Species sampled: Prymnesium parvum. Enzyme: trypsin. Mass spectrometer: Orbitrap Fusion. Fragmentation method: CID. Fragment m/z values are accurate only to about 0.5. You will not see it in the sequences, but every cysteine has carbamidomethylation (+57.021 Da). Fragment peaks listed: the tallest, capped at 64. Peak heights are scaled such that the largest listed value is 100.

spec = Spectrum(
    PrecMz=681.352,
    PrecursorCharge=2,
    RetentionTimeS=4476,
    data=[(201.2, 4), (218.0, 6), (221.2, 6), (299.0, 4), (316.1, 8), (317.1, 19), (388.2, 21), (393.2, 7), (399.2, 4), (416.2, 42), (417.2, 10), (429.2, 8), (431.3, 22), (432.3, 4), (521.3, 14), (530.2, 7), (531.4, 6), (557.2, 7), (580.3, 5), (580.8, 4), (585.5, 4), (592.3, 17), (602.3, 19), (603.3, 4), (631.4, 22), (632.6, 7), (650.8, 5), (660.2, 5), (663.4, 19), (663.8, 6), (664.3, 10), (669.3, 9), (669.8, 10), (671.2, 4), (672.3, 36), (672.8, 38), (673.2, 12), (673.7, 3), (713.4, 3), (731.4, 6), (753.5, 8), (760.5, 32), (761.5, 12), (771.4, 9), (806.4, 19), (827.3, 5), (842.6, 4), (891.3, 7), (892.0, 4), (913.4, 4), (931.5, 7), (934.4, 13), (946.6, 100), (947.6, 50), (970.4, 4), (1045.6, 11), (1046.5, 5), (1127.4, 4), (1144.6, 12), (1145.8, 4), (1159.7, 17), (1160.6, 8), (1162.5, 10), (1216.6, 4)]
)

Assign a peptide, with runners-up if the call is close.
TTNVWETVNVAK
Est. probability: 99%

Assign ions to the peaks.
201.2 [y2-NH3+]; 218.0 [y2+]; 317.1 [b3+ or y3+]; 388.2 [a4+]; 399.2 [b4-NH3+]; 416.2 [b4+]; 417.2 [b4+ isotope]; 431.3 [y4+]; 432.3 [y4+ isotope]; 580.3 [y10++]; 602.3 [b5+]; 603.3 [b5+ isotope]; 631.4 [y6+]; 672.8 [parent-H2O++]; 713.4 [b6-H2O+]; 731.4 [b6+]; 760.5 [y7+]; 761.5 [y7+ isotope]; 913.4 [b8-H2O+]; 931.5 [b8+]; 946.6 [y8+]; 947.6 [y8+ isotope]; 1045.6 [y9+]; 1046.5 [y9+ isotope]; 1144.6 [b10+]; 1145.8 [b10+ isotope]; 1159.7 [y10+]; 1160.6 [y10+ isotope]

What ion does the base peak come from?
The peak at m/z 946.6 comes from y8+, that is, the last 8 residues (WETVNVAK), charge 1+.

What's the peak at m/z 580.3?
The peak at m/z 580.3 comes from y10++, that is, the last 10 residues (NVWETVNVAK), charge 2+.